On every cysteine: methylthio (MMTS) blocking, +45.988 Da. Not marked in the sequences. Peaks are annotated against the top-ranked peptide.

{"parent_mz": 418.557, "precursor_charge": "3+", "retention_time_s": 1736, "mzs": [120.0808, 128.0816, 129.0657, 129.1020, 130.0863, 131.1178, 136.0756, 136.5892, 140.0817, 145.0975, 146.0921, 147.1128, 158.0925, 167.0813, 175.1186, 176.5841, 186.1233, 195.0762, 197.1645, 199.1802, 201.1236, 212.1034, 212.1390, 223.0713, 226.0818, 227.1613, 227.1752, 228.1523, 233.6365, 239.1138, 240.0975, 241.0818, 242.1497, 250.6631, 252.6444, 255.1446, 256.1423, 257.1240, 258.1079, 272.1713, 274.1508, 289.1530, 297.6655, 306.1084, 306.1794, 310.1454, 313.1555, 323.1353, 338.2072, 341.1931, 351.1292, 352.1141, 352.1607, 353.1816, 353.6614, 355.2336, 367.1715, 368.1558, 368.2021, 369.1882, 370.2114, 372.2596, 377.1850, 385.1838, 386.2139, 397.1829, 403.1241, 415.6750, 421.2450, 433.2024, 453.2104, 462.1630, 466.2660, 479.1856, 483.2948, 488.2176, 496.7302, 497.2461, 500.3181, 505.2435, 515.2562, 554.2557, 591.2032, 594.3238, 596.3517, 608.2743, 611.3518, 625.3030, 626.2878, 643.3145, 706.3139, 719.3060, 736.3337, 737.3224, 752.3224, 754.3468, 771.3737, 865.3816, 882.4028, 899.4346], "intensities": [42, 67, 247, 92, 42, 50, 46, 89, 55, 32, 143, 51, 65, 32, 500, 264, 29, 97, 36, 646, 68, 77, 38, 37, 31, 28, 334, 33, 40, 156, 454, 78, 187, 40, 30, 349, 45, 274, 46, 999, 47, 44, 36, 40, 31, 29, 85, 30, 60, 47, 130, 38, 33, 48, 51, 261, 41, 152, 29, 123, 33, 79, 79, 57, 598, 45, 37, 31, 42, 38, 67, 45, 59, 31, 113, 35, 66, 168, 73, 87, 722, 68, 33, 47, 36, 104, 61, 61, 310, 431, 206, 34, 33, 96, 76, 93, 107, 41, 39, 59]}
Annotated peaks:
- 272.17: y2
- 515.26: y4
- 199.18: a2
- 386.21: y3
- 175.12: y1
- 240.10: internal-QE-H2O
- 643.31: y5
- 255.14: y2-NH3
- 227.18: b2
- 626.29: y5-NH3
- 257.12: internal-QQ
- 355.23: b3
- 242.15: internal-LQ
- 497.25: y4-H2O
- 369.19: y3-NH3
- 483.29: b4
- 771.37: y6
- 754.35: y6-NH3
- 136.59: y2(2+)
- 505.24: y8-H2O(2+)
- 313.16: y5-H2O(2+)
- 377.19: y6-H2O(2+)
- 212.10: internal-NP
- 158.09: y1-NH3
- 611.35: b5
- 625.30: y5-H2O
- 338.21: b3-NH3
- 899.43: y7
- 466.27: b4-NH3
- 385.18: internal-QQQ
- 594.32: b5-NH3
- 258.11: internal-QE
- 882.40: y7-NH3
- 368.20: y3-H2O
Top hit: LLQQQQENPR
Match probability: 99%
Other candidates: -
Modified residues: none
Matched intensity: 65%
Measured neutral mass: 1252.649 Da
Order taken from the database: none

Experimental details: Sample organism: Marchantia polymorpha. Proteolysis: trypsin. Tandem mass spectra were obtained on Orbitrap Exploris 480 by means of HCD fragmentation.